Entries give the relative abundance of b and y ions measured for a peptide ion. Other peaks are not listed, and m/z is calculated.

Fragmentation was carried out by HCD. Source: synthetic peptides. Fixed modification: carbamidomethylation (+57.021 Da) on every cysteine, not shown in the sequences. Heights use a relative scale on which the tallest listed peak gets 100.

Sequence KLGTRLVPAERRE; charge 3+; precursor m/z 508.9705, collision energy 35
<pre>
'148.0604': 7 [y1]
'230.6350': 100 [y3^2+]
'242.1863': 7 [b2]
'304.1616': 10 [y2]
'335.2239': 3 [b6^2+]
'379.2012': 24 [y6^2+]
'384.7581': 14 [b7^2+]
'428.7354': 7 [y7^2+]
'485.2774': 17 [y8^2+]
'556.3566': 7 [b5]
'642.3625': 45 [y11^2+]
'698.9046': 45 [y12^2+]
'757.3951': 14 [y6]
'768.5090': 10 [b7]
'1065.6415': 21 [b10]
</pre>

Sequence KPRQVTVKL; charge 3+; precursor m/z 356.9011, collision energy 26
<pre>
'132.1019': 16 [y1]
'260.1969': 17 [y2]
'305.1952': 2 [b5^2+]
'355.7190': 6 [b6^2+]
'359.2653': 2 [y3]
'405.2532': 13 [b7^2+]
'422.2742': 2 [y7^2+]
'460.3130': 4 [y4]
'469.3007': 5 [b8^2+]
'470.8005': 100 [y8^2+]
'609.3831': 2 [b5]
'710.4308': 2 [b6]
'809.4992': 9 [b7]
</pre>

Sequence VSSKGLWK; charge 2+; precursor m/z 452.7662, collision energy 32
<pre>
'147.1128': 31 [y1]
'187.1077': 23 [b2]
'316.2000': 5 [y5^2+]
'333.1921': 27 [y2]
'359.7159': 17 [y6^2+]
'402.2347': 2 [b4]
'403.2320': 92 [y7^2+]
'446.2762': 6 [y3]
'459.2562': 3 [b5]
'503.2976': 38 [y4]
'572.3402': 15 [b6]
'631.3926': 20 [y5]
'718.4246': 63 [y6]
'758.4196': 5 [b7]
'805.4567': 100 [y7]
</pre>

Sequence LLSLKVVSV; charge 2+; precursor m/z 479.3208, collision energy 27
<pre>
'118.0863': 14 [y1]
'205.1183': 27 [y2]
'227.1754': 44 [b2]
'304.1867': 1 [y3]
'314.2074': 5 [b3]
'403.2551': 1 [y4]
'420.7813': 2 [b8^2+]
'422.7787': 2 [y8^2+]
'427.2915': 1 [b4]
'531.3501': 10 [y5]
'555.3865': 2 [b5]
'644.4341': 9 [y6]
'654.4549': 6 [b6]
'731.4662': 100 [y7]
'753.5233': 16 [b7]
'840.5553': 11 [b8]
'844.5502': 19 [y8]
</pre>

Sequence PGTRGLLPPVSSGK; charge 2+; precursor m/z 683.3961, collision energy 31
<pre>
'147.1128': 18 [y1]
'155.0815': 1 [b2]
'204.1343': 27 [y2]
'256.1292': 2 [b3]
'291.1663': 31 [y3]
'348.2136': 3 [b7^2+]
'378.1983': 47 [y4]
'396.7400': 42 [b8^2+]
'412.2303': 5 [b4]
'445.2664': 19 [b9^2+]
'469.2518': 2 [b5]
'477.2667': 1 [y5]
'494.8005': 10 [b10^2+]
'538.3166': 9 [b11^2+]
'574.3195': 13 [y6]
'581.8326': 3 [b12^2+]
'582.3358': 10 [b6]
'606.3589': 1 [y12^2+]
'610.3433': 5 [b13^2+]
'634.8697': 4 [y13^2+]
'671.3723': 87 [y7]
'695.4199': 100 [b7]
'784.4564': 4 [y8]
'792.4727': 8 [b8]
'954.5618': 4 [y10]
'988.5938': 35 [b10]
'1075.6259': 10 [b11]
'1162.6578': 7 [b12]
'1219.6793': 10 [b13]
</pre>

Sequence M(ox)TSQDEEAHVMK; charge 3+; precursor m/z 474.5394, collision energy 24
<pre>
'147.1128': 16 [y1]
'249.0903': 26 [b2]
'257.6440': 4 [y4^2+]
'278.1533': 11 [y2]
'293.1625': 16 [y5^2+]
'336.1224': 2 [b3]
'357.6838': 9 [y6^2+]
'377.2217': 12 [y3]
'422.2051': 8 [y7^2+]
'479.7186': 46 [y8^2+]
'514.2806': 16 [y4]
'523.1982': 6 [b9^2+]
'543.7479': 21 [y9^2+]
'572.7324': 8 [b10^2+]
'579.2079': 9 [b5]
'585.3177': 20 [y5]
'587.2639': 100 [y10^2+]
'637.7877': 21 [y11^2+]
'708.2505': 2 [b6]
'714.3604': 15 [y6]
'843.4029': 7 [y7]
'958.4299': 19 [y8]
</pre>

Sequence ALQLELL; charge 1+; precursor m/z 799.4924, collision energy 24
<pre>
'132.1019': 5 [y1]
'185.1284': 3 [b2]
'245.1860': 2 [y2]
'313.1870': 13 [b3]
'426.2711': 14 [b4]
'487.3126': 4 [y4]
'555.3137': 58 [b5]
'668.3978': 100 [b6]
</pre>

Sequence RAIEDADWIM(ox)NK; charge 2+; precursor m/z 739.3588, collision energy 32
<pre>
'147.1128': 12 [y1]
'261.1557': 29 [y2]
'341.2296': 2 [b3]
'408.1911': 27 [y3]
'447.2129': 1 [y7^2+]
'470.2722': 6 [b4]
'479.2249': 4 [b8^2+]
'521.2752': 5 [y4]
'535.7669': 2 [b9^2+]
'585.2991': 25 [b5]
'609.2846': 1 [b10^2+]
'656.3362': 5 [b6]
'707.3545': 100 [y5]
'771.3632': 76 [b7]
'893.4186': 3 [y7]
'957.4424': 43 [b8]
'1070.5265': 31 [b9]
'1217.5619': 7 [b10]
'1331.6049': 2 [b11]
</pre>

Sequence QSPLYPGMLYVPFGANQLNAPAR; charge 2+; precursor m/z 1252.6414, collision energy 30
<pre>
'175.1190': 2 [y1]
'216.0979': 6 [b2]
'313.1506': 7 [b3]
'343.2088': 8 [y3]
'414.2459': 5 [y4]
'426.2347': 16 [b4]
'528.2889': 5 [y5]
'589.2980': 13 [b5]
'628.3307': 2 [y12^2+]
'641.3729': 2 [y6]
'874.4128': 2 [b8]
'958.4960': 3 [y18^2+]
'1011.5330': 7 [y10]
'1150.5602': 2 [b10]
'1158.6014': 3 [y11]
'1249.6285': 2 [b11]
'1255.6542': 100 [y12]
'1354.7227': 16 [y13]
'1517.7859': 14 [y14]
'1630.8700': 6 [y15]
'1915.9847': 19 [y18]
</pre>